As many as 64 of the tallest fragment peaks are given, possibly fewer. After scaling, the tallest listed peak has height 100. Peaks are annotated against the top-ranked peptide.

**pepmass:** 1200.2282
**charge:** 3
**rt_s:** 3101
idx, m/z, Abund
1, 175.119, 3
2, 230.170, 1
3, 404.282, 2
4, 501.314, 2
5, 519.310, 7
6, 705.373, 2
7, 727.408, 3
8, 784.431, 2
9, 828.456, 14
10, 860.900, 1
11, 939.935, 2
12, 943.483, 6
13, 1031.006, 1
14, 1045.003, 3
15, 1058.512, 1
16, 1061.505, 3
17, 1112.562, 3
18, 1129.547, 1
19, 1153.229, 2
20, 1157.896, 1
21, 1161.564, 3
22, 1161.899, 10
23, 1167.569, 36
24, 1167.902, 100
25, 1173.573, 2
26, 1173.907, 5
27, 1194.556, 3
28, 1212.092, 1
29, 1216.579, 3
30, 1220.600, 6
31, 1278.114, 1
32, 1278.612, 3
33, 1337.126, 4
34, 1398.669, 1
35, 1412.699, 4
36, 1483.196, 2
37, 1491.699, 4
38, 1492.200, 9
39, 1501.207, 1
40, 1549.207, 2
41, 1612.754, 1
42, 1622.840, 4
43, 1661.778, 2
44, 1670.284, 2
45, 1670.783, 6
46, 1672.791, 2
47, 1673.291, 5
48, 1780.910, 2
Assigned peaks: 175.119 = y1, 404.282 = b1, 501.314 = y4, 519.310 = b2, 705.373 = b4, 727.408 = y6, 828.456 = y7, 860.900 = b14-H3PO4++, 939.935 = b16-H3PO4++, 943.483 = y8, 1045.003 = b18-H3PO4++, 1058.512 = y9, 1061.505 = b8-H3PO4, 1112.562 = y21++, 1129.547 = y10, 1167.569 = parent-H3PO4+++, 1167.902 = parent-H3PO4+++ isotope, 1194.556 = parent-NH3+++, 1212.092 = y23-NH3++, 1216.579 = y11, 1220.600 = y23++, 1278.114 = y24++, 1278.612 = y24++ isotope, 1337.126 = b24-H3PO4++, 1398.669 = y27-H3PO4++, 1412.699 = y13, 1491.699 = y29-H3PO4++, 1492.200 = y29-H3PO4++ isotope, 1549.207 = y30-H3PO4++, 1622.840 = y15, 1780.910 = y17
Ranking:
1) [TMTpro]-VDGETAS[Phospho]DSESRAESAPLPVSADDTPEVLNR (prob. 60%)
2) [TMTpro]-VDGET[Phospho]ASDSESRAESAPLPVSADDTPEVLNR (prob. 35%)
From protein: Phosphatidate cytidylyltransferase 2 (CDS2, O95674); Taxon: Homo sapiens; Observed mass: 3597.663 Da

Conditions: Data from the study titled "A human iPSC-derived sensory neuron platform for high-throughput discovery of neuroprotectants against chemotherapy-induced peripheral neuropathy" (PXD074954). In terms of species, the sample is from Homo sapiens. Sample conditions: run type: fraction series; extract: Fe-NTA phosphopeptide enrichment; fraction: 17. Digestion enzyme: trypsin. Peptides were fragmented with HCD and the spectra were recorded on Orbitrap Ascend.